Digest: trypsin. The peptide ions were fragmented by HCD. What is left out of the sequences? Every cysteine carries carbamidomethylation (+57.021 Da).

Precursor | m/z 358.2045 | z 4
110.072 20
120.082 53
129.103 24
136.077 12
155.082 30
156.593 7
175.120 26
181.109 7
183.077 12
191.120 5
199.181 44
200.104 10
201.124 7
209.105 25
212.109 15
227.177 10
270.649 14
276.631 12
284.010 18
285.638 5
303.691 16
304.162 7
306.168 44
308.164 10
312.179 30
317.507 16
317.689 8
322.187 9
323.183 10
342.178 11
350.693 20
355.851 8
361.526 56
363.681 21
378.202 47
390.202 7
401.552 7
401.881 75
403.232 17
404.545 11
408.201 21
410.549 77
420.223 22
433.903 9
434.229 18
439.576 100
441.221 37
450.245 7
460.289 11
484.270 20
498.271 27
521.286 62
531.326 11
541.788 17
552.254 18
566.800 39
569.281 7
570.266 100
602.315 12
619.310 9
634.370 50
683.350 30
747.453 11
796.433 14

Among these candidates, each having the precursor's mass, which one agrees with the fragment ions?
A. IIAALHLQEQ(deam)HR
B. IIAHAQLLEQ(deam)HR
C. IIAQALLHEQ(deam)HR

Result: B, IIAHAQLLEQ(deam)HR. A count of matched b and y ions gives 12 for A, 19 for B and 12 for C.

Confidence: 99%
Ions assigned: Imm-H 110.072, y2++ 156.593, y1 175.120, internal AH-CO 181.109, a2 199.181, internal AQ 200.104, internal AH 209.105, b2 227.177, y4-H2O++ 276.631, y4++ 285.638, y2 312.179, b6++ 317.689, internal IAH 322.187, y5++ 342.178, y9+++ 378.202, y10+++ 401.881, internal AHAQ 408.201, y11+++ 439.576, y3 441.221, internal HAQL 450.245, y8++ 498.271, y4-H2O 552.254, y9++ 566.800, y4 570.266, y10++ 602.315, b6 634.370, y5 683.350, b7 747.453, y6 796.433